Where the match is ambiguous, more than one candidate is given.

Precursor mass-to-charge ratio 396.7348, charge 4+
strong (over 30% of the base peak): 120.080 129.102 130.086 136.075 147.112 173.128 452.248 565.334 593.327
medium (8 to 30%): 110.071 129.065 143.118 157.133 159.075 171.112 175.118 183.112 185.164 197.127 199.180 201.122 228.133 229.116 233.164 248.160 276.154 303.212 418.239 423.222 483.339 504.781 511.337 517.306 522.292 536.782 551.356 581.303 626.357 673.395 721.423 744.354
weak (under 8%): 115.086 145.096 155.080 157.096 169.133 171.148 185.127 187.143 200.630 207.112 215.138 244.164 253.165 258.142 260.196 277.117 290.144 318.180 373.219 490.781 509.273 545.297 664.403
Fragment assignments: 129.102: y1-18, 130.086: y1-17, 147.112: y1, 199.180: a2, 303.212: y2, 418.239: y3, 483.339: a5, 511.337: b5, 517.306: y4, 673.395: y6, 721.423: b7-18
Candidate peptides:
* IIRGALDTAGVVN(deam)RK: 75%
Neutral mass: 1582.910 Da

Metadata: Proteins were proteolysed with trypsin. Instrument: Q Exactive Plus, HCD.